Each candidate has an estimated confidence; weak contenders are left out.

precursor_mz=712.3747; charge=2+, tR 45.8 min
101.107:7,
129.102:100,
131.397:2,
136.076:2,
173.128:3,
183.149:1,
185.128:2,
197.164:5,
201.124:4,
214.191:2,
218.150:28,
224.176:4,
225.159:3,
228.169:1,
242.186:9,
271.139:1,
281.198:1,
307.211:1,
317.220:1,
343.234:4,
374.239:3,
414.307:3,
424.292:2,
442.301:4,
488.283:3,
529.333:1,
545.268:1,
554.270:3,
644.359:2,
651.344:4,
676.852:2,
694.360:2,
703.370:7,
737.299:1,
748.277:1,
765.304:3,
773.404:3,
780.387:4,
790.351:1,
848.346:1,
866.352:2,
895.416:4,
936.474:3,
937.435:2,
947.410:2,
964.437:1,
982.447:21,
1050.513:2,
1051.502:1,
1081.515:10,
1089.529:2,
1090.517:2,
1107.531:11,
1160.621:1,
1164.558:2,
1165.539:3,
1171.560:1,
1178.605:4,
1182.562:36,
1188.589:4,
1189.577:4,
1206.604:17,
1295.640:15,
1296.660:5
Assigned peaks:
218.150 → y2+ +KA
317.220 → y3+ +V
374.239 → y4+ +G
488.283 → y5+ +N
651.344 → y6+ +Y
780.387 → y7+ +E
895.416 → y8+ +D
982.447 → y9+ +S
1081.515 → y10+ +V
1182.562 → y11+ +T
1295.640 → y12+ +L
242.186 → b2+ +KL
343.234 → b3+ +T
442.301 → b4+ +V
529.333 → b5+ +S
644.359 → b6+ +D
773.404 → b7+ +E
936.474 → b8+ +Y
1050.513 → b9+ +N
1107.531 → b10+ +G
554.270 → b10++
1206.604 → b11+ +V
201.124 → y2-NH3+
964.437 → y9-H2O+
1164.558 → y11-H2O+
1165.539 → y11-NH3+
224.176 → b2-H2O+
225.159 → b2-NH3+
424.292 → b4-H2O+
1089.529 → b10-H2O+
545.268 → b10-H2O++
1188.589 → b11-H2O+
1189.577 → b11-NH3+
101.107 → a1+
214.191 → a2+
414.307 → a4+
1178.605 → a11+
703.370 → precursor-H2O++
228.169 → internal VK
271.139 → internal NGV
136.076 → imm(Y)
Peptide call: KLTVSDEYNGVKA
Certainty: very strong
Elemental formula: C62H102N16O22; Calculated mass: 1422.7355 Da; Precursor mass error: -0.4 ppm; Intensity explained: 64%; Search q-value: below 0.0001; Protein: Large ribosomal subunit protein bL34 (rpmH, A0A139KUG8); Location: 41-53; Measured neutral mass: 1422.735 Da; Residues whose order the peaks leave open: K12-A13

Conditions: Peptides were generated by digestion with trypsin. Spectra from Orbitrap Exploris 480, fragmentation method HCD.